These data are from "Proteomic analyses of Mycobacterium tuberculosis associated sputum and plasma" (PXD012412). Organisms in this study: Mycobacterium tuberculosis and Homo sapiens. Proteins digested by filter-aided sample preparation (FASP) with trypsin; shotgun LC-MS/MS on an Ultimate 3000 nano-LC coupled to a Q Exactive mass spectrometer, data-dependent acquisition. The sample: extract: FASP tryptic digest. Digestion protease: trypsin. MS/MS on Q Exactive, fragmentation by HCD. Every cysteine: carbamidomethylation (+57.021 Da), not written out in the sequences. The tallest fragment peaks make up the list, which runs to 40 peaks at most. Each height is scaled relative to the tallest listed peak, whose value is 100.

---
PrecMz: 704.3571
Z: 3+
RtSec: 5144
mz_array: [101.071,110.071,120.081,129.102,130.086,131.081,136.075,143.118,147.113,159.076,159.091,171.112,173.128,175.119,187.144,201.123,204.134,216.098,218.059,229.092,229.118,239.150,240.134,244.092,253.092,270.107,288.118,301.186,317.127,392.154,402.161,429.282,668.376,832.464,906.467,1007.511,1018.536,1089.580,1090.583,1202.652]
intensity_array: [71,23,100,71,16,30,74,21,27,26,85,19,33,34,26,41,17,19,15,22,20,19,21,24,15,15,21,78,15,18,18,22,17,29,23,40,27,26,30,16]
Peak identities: 120.081 [imm. F], 159.091 [imm. W], 301.186 [y3], 136.075 [imm. Y], 101.071 [imm. Q], 129.102 [y1-18], 201.123 [DI-28 internal], 131.081 [a2], 832.464 [y7], 147.113 [y1], 1018.536 [y8], 159.076 [b2], 244.092 [QD internal], 429.282 [y4], 229.118 [DI internal], 216.098 [SQ internal], 402.161 [b4], 204.134 [y2], 668.376 [y6-17], 130.086 [y1-17], 270.107 [b3-17]
Candidate: ASQDINSYLTWFQQKPGK
Reliability: good, 90%
Alternative assignments: none found
Mass error: +0.5 ppm
Explained intensity: 65%
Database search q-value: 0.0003